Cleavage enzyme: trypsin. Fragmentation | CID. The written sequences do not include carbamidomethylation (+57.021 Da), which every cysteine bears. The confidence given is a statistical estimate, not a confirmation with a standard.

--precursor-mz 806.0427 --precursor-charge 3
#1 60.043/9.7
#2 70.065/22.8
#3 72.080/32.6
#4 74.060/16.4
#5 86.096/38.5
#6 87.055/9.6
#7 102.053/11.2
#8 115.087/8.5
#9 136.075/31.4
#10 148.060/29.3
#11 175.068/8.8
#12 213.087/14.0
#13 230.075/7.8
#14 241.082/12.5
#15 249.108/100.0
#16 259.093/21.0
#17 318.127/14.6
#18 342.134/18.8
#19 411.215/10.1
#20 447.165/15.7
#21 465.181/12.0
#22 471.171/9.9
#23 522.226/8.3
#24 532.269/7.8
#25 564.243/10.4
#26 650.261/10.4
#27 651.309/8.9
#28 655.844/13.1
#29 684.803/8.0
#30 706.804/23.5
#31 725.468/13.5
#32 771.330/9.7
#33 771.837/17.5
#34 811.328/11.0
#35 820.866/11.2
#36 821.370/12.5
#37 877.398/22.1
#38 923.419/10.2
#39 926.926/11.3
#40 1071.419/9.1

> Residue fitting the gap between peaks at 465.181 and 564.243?
A residue mass of 99.068, that of valine (V), matches the observed gap of 99.062.

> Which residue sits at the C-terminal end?
E, glutamate.

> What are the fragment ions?
y1: 148.06
y2: 249.11
y4: 465.18
y5: 564.24
b8: 811.33
b10: 1071.42
b13++: 650.26
b14++: 706.80
b15++: 771.33
b16++: 820.87
b17++: 877.40
b18++: 926.93
y4-H2O: 447.17
internal DP: 213.09
internal SET: 318.13
imm S: 60.04
imm P: 70.07
imm V: 72.08
imm T: 74.06
imm L/I: 86.10
imm N: 87.06
imm E: 102.05
imm Y: 136.08
b15++ isotope: 771.84
b16++ isotope: 821.37

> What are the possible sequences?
{"DASGHIDDPYGGNIEVLVVSETE": "confident"}

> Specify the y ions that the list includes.
y1, y2, y4 and y5.

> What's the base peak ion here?
m/z 249.108 is labelled y2, which refers to the last 2 residues (TE), charge 1+.

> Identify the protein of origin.
Uncharacterized protein (HFX_5226, I3R9Z8), residues 79 to 101.